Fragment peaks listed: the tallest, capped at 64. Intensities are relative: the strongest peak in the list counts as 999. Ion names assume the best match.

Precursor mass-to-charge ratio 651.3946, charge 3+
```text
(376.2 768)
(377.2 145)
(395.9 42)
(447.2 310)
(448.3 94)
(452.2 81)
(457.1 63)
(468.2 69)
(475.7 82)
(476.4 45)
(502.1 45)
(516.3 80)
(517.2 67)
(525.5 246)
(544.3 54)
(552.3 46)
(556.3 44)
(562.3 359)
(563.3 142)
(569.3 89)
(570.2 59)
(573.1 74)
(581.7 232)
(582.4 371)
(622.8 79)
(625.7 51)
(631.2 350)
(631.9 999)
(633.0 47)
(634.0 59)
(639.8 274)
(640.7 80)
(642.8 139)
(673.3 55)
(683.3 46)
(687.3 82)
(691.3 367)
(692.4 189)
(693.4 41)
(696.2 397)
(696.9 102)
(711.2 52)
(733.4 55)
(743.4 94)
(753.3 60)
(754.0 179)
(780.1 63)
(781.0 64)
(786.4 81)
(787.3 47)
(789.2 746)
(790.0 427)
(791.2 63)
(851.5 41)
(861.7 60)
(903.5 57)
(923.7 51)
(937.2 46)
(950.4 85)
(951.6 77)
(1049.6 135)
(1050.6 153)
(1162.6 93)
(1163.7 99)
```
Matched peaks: 376.2 = y1 +K[TMT6plex], 447.2 = y2 +A, 562.3 = y3 +D, 691.3 = y4 +E, 903.5 = y6 +IV, 452.2 = y6++, 743.4 = y12++, 468.2 = b4, 569.3 = b5 +T, 851.5 = b8 +PNA, 950.4 = b9 +V, 475.7 = b9++, 1049.6 = b10 +V, 525.5 = b10++, 1162.6 = b11 +I, 581.7 = b11++, 631.9 = b12++ +V, 696.2 = b13++ +E, 789.2 = b15++ +DA, 544.3 = y3-H2O, 673.3 = y4-H2O, 552.3 = b5-NH3, 516.3 = b10-H2O++, 377.2 = y1 13C, 448.3 = y2 13C, 563.3 = y3 13C
Proposed peptide: QLLLTPNAVVIVEDAK[TMT6plex], probability 0.99
PTMs: a TMT 6/10/11-plex tag on K16
Theoretical neutral mass: 1951.1557 Da
Error: +3.2 ppm
Share of listed intensity explained: 60%
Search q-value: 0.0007
Organism: Homo sapiens
Order not shown by the fragments: Q1-L4, P6-A8

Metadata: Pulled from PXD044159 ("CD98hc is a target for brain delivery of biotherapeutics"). Sample source (organism): Homo sapiens. The protein sample was treated with trypsin for digestion. Which instrument and fragmentation? Orbitrap Fusion and CID. MS2 resolution: low (0.5 m/z tolerance).